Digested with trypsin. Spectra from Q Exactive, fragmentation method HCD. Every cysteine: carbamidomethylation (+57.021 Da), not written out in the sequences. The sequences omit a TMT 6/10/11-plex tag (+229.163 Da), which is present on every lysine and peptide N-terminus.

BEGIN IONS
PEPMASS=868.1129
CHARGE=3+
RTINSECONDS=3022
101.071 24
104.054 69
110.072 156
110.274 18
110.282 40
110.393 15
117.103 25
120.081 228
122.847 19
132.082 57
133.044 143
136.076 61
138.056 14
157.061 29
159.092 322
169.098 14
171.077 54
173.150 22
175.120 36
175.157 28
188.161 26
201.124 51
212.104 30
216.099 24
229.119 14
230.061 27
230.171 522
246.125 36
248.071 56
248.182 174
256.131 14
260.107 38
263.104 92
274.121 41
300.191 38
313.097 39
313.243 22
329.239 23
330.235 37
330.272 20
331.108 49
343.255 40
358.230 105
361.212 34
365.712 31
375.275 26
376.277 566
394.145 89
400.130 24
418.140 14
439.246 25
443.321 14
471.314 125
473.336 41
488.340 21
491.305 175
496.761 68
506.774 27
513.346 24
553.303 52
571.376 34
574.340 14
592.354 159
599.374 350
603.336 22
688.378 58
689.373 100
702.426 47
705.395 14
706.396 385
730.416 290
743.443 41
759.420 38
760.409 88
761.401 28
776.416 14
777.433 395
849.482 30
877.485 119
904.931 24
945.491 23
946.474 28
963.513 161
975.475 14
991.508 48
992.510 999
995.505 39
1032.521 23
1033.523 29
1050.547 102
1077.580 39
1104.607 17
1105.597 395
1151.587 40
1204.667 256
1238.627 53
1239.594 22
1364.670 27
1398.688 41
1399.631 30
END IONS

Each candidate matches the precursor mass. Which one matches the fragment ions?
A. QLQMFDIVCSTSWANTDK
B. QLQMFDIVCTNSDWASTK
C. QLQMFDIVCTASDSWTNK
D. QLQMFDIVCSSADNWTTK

The peptide is QLQMFDIVCSTSWANTDK (A). The b and y ion matches total 17 for A, 11 for B, 12 for C and 12 for D.

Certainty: 99%
Fragment assignments: 101.07: Q immonium | 104.05: M immonium | 120.08: F immonium | 133.04: C(cam) immonium | 159.09: W immonium | 201.12: int(DI-CO) | 216.10: int(NT) | 229.12: int(DI) | 230.06: int(CS-H2O) | 230.17: cleaved tag | 246.13: int(SW-CO) | 248.07: int(CS) | 260.11: int(QM) | 263.10: int(FD) | 274.12: int(SW) | 330.24: a1 | 358.23: b1 | 376.28: y1 | 394.15: int(MFD) | 443.32: a2 | 471.31: b2 | 491.31: y2 | 571.38: a3 | 574.34: y3-H2O | 592.35: y3 | 599.37: b3 | 689.37: y4-NH3 | 706.40: y4 | 730.42: b4 | 759.42: y5-H2O | 760.41: y5-NH3 | 777.43: y5 | 877.49: b5 | 963.51: y6 | 992.51: b6 | 1033.52: y7-NH3 | 1050.55: y7 | 1105.60: b7 | 1151.59: y8 | 1204.67: b8 | 1238.63: y9